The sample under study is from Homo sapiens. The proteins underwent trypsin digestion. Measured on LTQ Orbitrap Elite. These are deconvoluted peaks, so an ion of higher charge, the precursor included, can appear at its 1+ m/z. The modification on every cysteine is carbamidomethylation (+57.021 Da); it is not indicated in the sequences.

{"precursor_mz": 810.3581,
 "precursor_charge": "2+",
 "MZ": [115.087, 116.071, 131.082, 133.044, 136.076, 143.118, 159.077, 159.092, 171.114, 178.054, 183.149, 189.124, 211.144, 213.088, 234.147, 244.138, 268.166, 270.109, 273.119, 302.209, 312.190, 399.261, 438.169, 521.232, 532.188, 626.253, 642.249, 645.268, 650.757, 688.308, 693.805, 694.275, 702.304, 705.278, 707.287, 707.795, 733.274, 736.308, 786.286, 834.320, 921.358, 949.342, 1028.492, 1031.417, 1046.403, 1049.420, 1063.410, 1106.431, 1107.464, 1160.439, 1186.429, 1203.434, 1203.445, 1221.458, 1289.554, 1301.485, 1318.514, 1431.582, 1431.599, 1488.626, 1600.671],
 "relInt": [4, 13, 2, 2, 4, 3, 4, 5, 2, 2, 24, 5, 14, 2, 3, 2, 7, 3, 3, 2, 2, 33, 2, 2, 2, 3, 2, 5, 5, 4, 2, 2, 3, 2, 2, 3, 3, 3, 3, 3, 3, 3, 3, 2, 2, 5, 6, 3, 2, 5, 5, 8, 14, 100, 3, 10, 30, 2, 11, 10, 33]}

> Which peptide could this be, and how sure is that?
SANYCHTSQGDPIGL, secure, 99%

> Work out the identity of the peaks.
131.082 (a2), 133.044 (Imm-C(cam)), 136.076 (Imm-Y), 159.077 (b2), 171.114 (y2-18), 183.149 (int(PI-28)), 189.124 (y2), 211.144 (int(PI)), 213.088 (int(DP)), 268.166 (int(PIG)), 270.109 (int(GDP)), 273.119 (b3), 302.209 (y3), 399.261 (y4), 650.757 (b12-18^2), 705.278 (a6), 707.795 (b13-17^2), 733.274 (b6), 736.308 (b14-17^2), 834.320 (b7), 921.358 (b8), 1049.420 (b9), 1106.431 (b10), 1203.445 (b11-18), 1221.458 (b11), 1301.485 (b12-17), 1318.514 (b12), 1431.599 (b13), 1488.626 (b14)

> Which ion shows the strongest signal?
For m/z 1221.458, the assignment is b11: the first 11 residues (SANYCHTSQGD), charge 1+.

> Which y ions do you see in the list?
y2, y3 and y4.